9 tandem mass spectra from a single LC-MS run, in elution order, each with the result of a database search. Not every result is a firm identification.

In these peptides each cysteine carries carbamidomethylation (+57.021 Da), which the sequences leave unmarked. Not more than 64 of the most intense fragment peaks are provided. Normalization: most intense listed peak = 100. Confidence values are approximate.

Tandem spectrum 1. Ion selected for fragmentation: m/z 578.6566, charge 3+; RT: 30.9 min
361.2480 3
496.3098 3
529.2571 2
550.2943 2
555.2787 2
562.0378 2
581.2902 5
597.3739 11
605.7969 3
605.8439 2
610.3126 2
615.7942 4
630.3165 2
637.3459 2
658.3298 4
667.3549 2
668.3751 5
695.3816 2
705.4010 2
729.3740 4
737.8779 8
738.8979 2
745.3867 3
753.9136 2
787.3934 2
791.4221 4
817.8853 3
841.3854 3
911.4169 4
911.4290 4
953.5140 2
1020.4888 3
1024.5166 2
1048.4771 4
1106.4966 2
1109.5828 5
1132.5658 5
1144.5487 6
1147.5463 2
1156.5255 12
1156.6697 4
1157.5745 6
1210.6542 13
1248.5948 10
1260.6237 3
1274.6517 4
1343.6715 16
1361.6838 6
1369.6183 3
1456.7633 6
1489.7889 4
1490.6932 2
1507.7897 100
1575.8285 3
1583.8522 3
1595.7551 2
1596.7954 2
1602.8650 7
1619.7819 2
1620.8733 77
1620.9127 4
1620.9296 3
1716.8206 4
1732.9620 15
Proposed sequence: LLN(-17.03)SITRPGSDHVTLK
Conf.: 55%
Also possible: anything else (45%)
Ions assigned:
y3 361.25
y5 597.37
y6-NH3 695.38
b14-NH3 2+ 729.37
y14-H2O 2+ 745.39
y9 953.51
y11 1210.65
b12 1274.65
b14-H2O 1456.76
y14-H2O 1489.79
y14 1507.79
y15-H2O 1602.87
y15 1620.87

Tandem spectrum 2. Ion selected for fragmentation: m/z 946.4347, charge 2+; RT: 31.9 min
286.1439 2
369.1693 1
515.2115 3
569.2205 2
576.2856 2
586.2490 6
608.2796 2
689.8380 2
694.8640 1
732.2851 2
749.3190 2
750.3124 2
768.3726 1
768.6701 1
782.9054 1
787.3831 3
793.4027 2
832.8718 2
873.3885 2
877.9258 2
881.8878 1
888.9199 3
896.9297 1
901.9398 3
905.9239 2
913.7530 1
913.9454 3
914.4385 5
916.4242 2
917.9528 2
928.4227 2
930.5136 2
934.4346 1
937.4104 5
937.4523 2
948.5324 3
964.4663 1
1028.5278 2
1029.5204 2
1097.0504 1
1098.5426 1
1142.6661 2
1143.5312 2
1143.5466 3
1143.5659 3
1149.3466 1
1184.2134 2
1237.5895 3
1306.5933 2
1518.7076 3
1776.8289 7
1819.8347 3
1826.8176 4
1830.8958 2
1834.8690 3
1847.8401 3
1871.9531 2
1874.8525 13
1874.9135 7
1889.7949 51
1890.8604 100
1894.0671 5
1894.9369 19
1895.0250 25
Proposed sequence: none found

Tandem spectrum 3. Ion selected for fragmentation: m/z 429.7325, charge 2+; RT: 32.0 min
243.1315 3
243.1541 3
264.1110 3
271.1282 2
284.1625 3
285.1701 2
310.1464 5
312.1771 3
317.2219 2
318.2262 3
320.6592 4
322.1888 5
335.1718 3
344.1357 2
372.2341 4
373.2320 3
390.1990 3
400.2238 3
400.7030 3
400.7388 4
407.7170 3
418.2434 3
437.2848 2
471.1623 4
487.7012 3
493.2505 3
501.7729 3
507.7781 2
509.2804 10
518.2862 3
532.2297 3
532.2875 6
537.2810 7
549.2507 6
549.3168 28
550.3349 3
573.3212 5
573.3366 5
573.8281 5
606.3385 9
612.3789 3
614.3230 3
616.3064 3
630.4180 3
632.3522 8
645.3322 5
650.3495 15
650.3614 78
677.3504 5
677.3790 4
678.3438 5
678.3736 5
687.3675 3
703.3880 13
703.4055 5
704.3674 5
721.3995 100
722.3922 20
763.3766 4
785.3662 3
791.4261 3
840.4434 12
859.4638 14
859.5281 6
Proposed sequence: HATNIFR
Conf.: 90%
Ions assigned:
b3 310.15
y2 322.19
y3-NH3 418.24
a5 509.28
y4-NH3 532.29
b5 537.28
y4 549.32
y5-H2O 632.35
y5 650.36
y6-H2O 703.39
y6-NH3 704.37
y6 721.40

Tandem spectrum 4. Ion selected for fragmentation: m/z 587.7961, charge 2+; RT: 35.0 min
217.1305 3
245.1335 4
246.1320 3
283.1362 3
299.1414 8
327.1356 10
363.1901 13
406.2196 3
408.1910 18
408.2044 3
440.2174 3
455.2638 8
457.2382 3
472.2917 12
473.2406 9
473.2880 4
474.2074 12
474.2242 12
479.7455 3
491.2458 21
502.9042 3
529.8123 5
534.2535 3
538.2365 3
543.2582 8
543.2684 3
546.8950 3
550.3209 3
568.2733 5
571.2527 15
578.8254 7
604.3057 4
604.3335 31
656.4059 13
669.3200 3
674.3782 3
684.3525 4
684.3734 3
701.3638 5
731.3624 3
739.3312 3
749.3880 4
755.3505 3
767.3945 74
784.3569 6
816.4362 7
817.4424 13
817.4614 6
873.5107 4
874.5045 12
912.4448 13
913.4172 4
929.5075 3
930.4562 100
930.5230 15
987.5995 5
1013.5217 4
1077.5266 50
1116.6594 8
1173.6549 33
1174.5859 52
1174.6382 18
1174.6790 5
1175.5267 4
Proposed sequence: PFYYIQTDK
Conf.: 99%
Ions assigned:
a2 217.13
int. YY-CO 299.14
int. YY 327.14
y3 363.19
b3 408.19
int. YYI 440.22
y4-H2O 473.24
y4-NH3 474.22
y4 491.25
a4 543.26
int. YYIQ 568.27
b4 571.25
y5 604.33
b5 684.35
y6-H2O 749.39
y6 767.39
y7-H2O 912.44
y7-NH3 913.42
y7 930.46
y8 1077.53
precursor 1174.59

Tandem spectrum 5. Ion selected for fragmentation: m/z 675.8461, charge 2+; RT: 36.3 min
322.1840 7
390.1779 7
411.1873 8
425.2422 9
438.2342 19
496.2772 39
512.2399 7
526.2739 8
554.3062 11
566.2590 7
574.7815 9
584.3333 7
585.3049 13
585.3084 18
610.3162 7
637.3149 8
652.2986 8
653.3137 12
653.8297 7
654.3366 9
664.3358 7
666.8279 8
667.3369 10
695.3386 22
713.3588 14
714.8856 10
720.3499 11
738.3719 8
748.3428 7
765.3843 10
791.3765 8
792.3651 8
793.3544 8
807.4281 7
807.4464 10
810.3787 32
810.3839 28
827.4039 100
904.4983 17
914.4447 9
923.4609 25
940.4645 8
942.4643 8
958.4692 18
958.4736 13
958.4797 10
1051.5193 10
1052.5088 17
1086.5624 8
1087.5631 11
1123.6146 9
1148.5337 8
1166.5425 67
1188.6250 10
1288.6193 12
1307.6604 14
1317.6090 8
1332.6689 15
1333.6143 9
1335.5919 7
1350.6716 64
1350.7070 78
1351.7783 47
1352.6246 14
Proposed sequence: ALNEIN(-17.03)QFYQK
Conf.: 60%
Also possible: ALN(-17.03)EINQFYQK (10%); anything else (30%)
Ions assigned for the leading candidate:
b4-NH3 411.19
y3 438.23
y9-H2O 2+ 574.78
y4 585.30
precursor-H2O 2+ 666.83
precursor-NH3 2+ 667.34
y5 713.36
y6-NH3 793.35
y6 810.38
y7 923.46
y8 1052.51
y9-H2O 1148.53
y9 1166.54
precursor 1350.67

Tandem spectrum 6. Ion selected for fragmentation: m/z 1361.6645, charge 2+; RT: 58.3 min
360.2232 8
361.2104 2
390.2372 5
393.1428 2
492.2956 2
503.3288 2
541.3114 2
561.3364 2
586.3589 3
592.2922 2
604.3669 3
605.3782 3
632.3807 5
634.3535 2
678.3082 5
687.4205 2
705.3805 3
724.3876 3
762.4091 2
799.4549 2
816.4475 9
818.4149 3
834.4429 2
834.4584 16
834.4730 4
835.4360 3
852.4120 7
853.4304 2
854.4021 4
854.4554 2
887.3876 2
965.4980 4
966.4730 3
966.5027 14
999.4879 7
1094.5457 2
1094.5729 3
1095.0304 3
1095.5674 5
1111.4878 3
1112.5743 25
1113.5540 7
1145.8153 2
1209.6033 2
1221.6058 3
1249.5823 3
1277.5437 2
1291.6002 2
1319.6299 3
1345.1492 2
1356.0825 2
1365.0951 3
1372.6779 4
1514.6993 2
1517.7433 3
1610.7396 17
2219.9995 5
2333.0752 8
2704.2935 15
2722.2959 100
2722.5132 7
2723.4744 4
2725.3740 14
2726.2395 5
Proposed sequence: ILYITTEMFPYQ(+0.98)EDTNMATVVNK
Conf.: 45%
Also possible: ILYITTEMFPYQEDTN(+0.98)MATVVNK (40%); anything else (15%)
Ions assigned for the leading candidate:
y3 360.22
b3 390.24
b4 503.33
b5-H2O 586.36
b5 604.37
b6-H2O 687.42
y7 762.41
b7-H2O 816.45
b7 834.46
b8 965.50
b9-H2O 1094.55
b9 1112.57
b10 1209.60
b11 1372.68
y14 1610.74
y19 2220.00
y20 2333.08
precursor 2722.30

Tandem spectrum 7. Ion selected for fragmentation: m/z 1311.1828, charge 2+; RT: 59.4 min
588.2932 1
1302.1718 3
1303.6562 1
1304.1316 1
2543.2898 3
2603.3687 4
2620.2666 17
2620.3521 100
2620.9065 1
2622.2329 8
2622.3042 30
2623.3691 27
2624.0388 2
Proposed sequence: EIFSQPDIDGGLIGGAALKLEDFSK isolated at M+1
Conf.: 40%
Also possible: anything else (60%)
Ions assigned:
precursor-NH3 2+ 1302.17
precursor 2620.35

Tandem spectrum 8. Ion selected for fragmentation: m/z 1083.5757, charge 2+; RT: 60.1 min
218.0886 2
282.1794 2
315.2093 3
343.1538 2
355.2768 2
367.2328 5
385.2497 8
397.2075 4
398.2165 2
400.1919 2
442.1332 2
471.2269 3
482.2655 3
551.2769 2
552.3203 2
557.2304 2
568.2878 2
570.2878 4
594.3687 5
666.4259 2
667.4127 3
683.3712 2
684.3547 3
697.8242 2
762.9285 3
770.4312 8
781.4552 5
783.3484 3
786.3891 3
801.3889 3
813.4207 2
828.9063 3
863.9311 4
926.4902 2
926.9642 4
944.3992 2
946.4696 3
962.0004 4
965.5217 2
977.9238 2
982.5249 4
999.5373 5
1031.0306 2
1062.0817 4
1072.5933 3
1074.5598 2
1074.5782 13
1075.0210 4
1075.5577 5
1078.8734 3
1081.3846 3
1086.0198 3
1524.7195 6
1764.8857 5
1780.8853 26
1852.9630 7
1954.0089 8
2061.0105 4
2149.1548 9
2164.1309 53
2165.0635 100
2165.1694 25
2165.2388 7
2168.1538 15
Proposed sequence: no confident match

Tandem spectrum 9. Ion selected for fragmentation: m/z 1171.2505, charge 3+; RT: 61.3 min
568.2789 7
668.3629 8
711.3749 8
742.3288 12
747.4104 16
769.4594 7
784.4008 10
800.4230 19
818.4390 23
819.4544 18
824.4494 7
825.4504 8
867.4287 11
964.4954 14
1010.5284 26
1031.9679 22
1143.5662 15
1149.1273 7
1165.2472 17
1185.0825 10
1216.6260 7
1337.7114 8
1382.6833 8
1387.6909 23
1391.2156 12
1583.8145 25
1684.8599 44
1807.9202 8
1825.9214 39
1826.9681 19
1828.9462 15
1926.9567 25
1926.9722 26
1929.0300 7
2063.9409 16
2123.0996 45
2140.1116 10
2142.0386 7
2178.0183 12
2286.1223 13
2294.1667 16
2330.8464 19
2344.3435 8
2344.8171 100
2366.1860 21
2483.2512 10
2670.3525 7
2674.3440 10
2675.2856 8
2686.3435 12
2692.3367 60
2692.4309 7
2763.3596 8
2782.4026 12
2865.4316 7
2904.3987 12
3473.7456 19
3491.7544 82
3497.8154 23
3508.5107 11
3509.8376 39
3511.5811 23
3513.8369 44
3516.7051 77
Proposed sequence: NITLGFTAPTEAGN(+0.98)PVTPTTSNTTLWLNYSSIK isolated at M+1
Conf.: 65%
Also possible: NITLGFTAPTEAGNPVTPTTSN(+0.98)TTLWLNYSSIK isolated at M+1 (25%)
Ions assigned for the leading candidate:
y6 711.37
b7 747.41
b8-H2O 800.42
b8 818.44
y7 824.45
y7 iso1 825.45
y8 1010.53
precursor-NH3 3+ 1165.25
b12 1216.63
y26 2+ 1382.68
y16-H2O 1807.92
y16 1825.92
y17 1926.97
y19 2123.10
y22 2366.19
b25-H2O 2483.25
y25-H2O 2675.29
b27-H2O 2782.40
y27 2865.43

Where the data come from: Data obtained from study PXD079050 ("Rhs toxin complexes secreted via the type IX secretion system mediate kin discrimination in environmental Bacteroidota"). Species sampled: Chryseobacterium nematophagum. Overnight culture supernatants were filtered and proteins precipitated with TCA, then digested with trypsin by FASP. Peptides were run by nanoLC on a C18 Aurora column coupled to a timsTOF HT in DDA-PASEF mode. The sample: material: culture supernatant (secreted proteins); time: overnight culture; extract: TCA precipitation. Proteins were digested with trypsin. Recorded on timsTOF HT.